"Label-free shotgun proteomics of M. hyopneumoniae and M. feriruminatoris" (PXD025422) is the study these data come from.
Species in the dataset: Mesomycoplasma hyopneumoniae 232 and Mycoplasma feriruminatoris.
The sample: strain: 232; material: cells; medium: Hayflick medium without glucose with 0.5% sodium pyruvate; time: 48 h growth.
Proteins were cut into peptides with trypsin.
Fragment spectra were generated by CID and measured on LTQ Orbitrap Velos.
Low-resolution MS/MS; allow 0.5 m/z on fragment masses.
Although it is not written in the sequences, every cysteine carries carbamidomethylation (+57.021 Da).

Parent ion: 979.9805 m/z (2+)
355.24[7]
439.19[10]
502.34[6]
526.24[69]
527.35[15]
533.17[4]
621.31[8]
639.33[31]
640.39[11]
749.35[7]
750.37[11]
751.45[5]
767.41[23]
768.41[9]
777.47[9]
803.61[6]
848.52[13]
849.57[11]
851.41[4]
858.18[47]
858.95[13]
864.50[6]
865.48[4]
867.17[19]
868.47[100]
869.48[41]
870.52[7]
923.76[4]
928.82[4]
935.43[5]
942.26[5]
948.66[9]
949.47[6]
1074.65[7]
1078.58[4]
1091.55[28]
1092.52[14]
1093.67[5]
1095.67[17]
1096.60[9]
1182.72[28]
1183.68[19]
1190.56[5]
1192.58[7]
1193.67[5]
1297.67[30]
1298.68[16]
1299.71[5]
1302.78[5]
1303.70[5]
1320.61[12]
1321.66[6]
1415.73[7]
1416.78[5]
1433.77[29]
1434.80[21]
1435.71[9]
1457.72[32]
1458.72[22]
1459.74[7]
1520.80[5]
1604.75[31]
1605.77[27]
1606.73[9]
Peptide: LLQFCDSQVTQISYEK
Estimated confidence: high
Lower-ranked matches: nothing close
Formula: C86H135N21O29S
Calculated mass: 1957.9455 Da
Explained intensity: 85%
Cleavages seen: 11 of 15
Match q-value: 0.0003
Organism: Mesomycoplasma hyopneumoniae
Order not shown by the fragments: Q8-V9, Y14-K16
Annotation: 355.24 [b3] | 439.19 [y3] | 502.34 [b4] | 526.24 [y4] | 527.35 [y4 13C] | 621.31 [y5-H2O] | 639.33 [y5] | 640.39 [y5 13C] | 750.37 [y6-NH3] | 751.45 [y6-NH3 13C] | 767.41 [y6] | 768.41 [y6 13C] | 777.47 [b6] | 851.41 [y7-NH3] | 858.18 [y14-H2O++] | 864.50 [b7] | 865.48 [b7 13C] | 867.17 [y14++] | 868.47 [y7] | 869.48 [y7 13C] | 1074.65 [b9-NH3] | 1078.58 [y9-NH3] | 1091.55 [b9] | 1092.52 [b9 13C] | 1095.67 [y9] | 1096.60 [y9 13C] | 1182.72 [y10] | 1183.68 [y10 13C] | 1192.58 [b10] | 1193.67 [b10 13C] | 1297.67 [y11] | 1298.68 [y11 13C] | 1302.78 [b11-H2O] | 1320.61 [b11] | 1321.66 [b11 13C] | 1415.73 [b12-H2O] | 1433.77 [b12] | 1434.80 [b12 13C] | 1457.72 [y12] | 1458.72 [y12 13C] | 1520.80 [b13] | 1604.75 [y13] | 1605.77 [y13 13C]